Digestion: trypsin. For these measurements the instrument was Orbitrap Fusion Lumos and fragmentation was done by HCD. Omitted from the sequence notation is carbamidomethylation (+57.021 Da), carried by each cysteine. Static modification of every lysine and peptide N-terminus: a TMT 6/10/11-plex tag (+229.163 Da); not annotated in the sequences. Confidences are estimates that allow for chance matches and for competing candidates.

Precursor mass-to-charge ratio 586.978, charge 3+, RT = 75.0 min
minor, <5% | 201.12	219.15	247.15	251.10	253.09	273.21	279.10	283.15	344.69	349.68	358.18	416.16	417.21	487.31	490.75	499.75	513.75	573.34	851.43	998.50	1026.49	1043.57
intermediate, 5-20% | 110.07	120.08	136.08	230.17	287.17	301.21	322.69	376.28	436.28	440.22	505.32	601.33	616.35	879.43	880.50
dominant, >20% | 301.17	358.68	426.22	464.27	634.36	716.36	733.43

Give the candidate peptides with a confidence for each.
AYHDYFVEEK (confidence 0.99)

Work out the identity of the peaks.
110.07 imm. H
120.08 imm. F
136.08 imm. Y
219.15 internal FV-CO
230.17 intact tag
247.15 internal FV
251.10 internal DY-CO
253.09 internal HD
273.21 a_1
279.10 internal DY
301.17 b_3(2+)
301.21 b_1
349.68 b_4-H2O(2+)
358.68 b_4(2+)
376.28 y_1
416.16 internal YHD
436.28 a_2
440.22 b_5(2+)
464.27 b_2
487.31 y_2-H2O
505.32 y_2
513.75 b_6(2+)
573.34 a_3
601.33 b_3
616.35 y_3-H2O
634.36 y_3
716.36 b_4
733.43 y_4
851.43 a_5
879.43 b_5
880.50 y_5
998.50 a_6
1026.49 b_6
1043.57 y_6

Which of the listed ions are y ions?
y1, y2, y3, y4, y5 and y6.

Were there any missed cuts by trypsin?
Zero.